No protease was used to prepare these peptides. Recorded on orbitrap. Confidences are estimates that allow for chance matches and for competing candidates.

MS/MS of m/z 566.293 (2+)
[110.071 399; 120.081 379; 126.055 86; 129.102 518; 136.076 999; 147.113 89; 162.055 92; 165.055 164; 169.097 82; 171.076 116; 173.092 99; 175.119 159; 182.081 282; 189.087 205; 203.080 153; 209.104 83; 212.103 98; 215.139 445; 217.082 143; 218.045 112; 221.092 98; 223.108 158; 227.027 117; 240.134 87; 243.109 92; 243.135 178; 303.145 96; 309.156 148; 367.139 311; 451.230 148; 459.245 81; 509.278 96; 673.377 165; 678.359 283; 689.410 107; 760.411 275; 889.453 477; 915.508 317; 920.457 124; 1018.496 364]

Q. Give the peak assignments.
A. 110.071: immonium H; 120.081: immonium F; 215.139: a(2); 243.135: b(2); 303.145: y(2); 459.245: y(3); 673.377: y(5); 760.411: y(6); 889.453: y(7); 1018.496: y(8)

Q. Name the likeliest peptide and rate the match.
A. LEESTIRHF
How sure: 0.99